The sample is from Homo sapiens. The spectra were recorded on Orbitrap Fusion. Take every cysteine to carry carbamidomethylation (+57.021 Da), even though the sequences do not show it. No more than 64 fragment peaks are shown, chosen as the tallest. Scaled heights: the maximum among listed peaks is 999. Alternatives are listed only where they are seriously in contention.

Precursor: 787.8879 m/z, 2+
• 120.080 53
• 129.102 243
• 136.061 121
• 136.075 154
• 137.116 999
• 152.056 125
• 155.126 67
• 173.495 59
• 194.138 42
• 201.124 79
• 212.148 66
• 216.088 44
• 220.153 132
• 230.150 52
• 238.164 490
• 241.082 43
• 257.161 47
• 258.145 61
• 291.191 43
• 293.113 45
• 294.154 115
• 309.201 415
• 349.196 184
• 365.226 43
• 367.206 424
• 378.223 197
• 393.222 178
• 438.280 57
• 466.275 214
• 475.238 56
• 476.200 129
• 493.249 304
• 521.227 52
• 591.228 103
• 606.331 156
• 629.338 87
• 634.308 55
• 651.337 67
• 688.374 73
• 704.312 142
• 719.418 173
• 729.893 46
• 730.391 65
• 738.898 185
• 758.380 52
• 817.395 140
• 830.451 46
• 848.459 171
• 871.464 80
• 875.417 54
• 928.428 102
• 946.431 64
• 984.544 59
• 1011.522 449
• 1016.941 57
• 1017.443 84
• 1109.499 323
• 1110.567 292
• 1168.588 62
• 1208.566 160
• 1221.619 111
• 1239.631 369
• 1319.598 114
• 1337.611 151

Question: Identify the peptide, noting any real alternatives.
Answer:
- TK(+8.01)EVYELLDS(+79.97)PGK(+8.01)	99%

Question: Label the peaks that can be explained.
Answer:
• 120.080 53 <none>
• 129.102 243 <none>
• 136.061 121 <none>
• 136.075 154 <Y immonium>
• 137.116 999 <y1-H2O>
• 152.056 125 <none>
• 155.126 67 <y1>
• 173.495 59 <none>
• 194.138 42 <y2-H2O>
• 201.124 79 <none>
• 212.148 66 <y2>
• 216.088 44 <none>
• 220.153 132 <b2-H2O>
• 230.150 52 <none>
• 238.164 490 <b2>
• 241.082 43 <none>
• 257.161 47 <none>
• 258.145 61 <none>
• 291.191 43 <y3-H2O>
• 293.113 45 <int YE>
• 294.154 115 <none>
• 309.201 415 <y3>
• 349.196 184 <b3-H2O>
• 365.226 43 <int K(+8.01)EV>
• 367.206 424 <b3>
• 378.223 197 <y4-H3PO4>
• 393.222 178 <none>
• 438.280 57 <a4>
• 466.275 214 <b4>
• 475.238 56 <none>
• 476.200 129 <y4>
• 493.249 304 <y5-H3PO4>
• 521.227 52 <int EVYE>
• 591.228 103 <y5>
• 606.331 156 <y6-H3PO4>
• 629.338 87 <b5>
• 634.308 55 <none>
• 651.337 67 <none>
• 688.374 73 <y12-H3PO4^2+>
• 704.312 142 <y6>
• 719.418 173 <y7-H3PO4>
• 729.893 46 <none>
• 730.391 65 <a6>
• 738.898 185 <p-H3PO4^2+>
• 758.380 52 <b6>
• 817.395 140 <y7>
• 830.451 46 <none>
• 848.459 171 <y8-H3PO4>
• 871.464 80 <b7>
• 875.417 54 <none>
• 928.428 102 <y8-H2O>
• 946.431 64 <y8>
• 984.544 59 <b8>
• 1011.522 449 <y9-H3PO4>
• 1016.941 57 <none>
• 1017.443 84 <none>
• 1109.499 323 <y9>
• 1110.567 292 <none>
• 1168.588 62 <b10-H3PO4>
• 1208.566 160 <y10>
• 1221.619 111 <none>
• 1239.631 369 <y11-H3PO4>
• 1319.598 114 <y11-H2O>
• 1337.611 151 <y11>

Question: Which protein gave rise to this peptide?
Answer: Bifunctional phosphoribosylaminoimidazole carboxylase/phosphoribosylaminoimidazole succinocarboxamide synthetase (PAICS, P22234), residues 18 to 30.

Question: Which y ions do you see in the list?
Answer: y1, y2, y3, y4, y5, y6, y7, y8, y9, y10 and y11.